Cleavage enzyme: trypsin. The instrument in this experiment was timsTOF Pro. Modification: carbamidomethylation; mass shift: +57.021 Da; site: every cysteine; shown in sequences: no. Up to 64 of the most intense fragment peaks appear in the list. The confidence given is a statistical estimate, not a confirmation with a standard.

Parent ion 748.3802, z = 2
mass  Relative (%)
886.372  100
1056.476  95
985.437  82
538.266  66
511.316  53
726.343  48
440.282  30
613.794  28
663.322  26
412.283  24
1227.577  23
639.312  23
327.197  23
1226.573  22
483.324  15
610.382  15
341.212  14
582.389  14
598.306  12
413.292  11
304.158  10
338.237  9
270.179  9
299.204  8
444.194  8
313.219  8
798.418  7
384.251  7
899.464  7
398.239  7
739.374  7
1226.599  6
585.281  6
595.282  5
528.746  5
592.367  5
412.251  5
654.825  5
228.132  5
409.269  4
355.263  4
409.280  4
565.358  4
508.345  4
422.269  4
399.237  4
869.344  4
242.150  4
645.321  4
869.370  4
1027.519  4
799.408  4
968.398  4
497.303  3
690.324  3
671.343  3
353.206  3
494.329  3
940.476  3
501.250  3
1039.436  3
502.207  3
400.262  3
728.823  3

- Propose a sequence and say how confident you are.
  {"GLVGLAVCSTPHER": "99%"}

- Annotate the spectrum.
  m/z 270.18: b_3
m/z 299.20: a_4
m/z 304.16: y_2
m/z 327.20: b_4
m/z 341.21: internal VGLA
m/z 412.28: a_5
m/z 422.27: b_5-H2O
m/z 440.28: b_5
m/z 483.32: a_6
m/z 511.32: b_6
m/z 528.75: y_9++
m/z 538.27: y_4
m/z 582.39: a_7
m/z 585.28: y_10++
m/z 592.37: b_7-H2O
m/z 610.38: b_7
m/z 613.79: y_11++
m/z 639.31: y_5
m/z 663.32: y_12++
m/z 726.34: y_6
m/z 739.37: parent-H2O++
m/z 869.34: y_7-NH3
m/z 886.37: y_7
m/z 940.48: b_10-H2O
m/z 985.44: y_8
m/z 1039.44: y_9-NH3
m/z 1056.48: y_9
m/z 1226.57: y_11
m/z 1227.58: y_11 13C

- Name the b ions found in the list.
  b3, b4, b5, b6 and b7.

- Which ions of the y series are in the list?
  y2, y4, y5, y6, y7, y8, y9, y10, y11 and y12.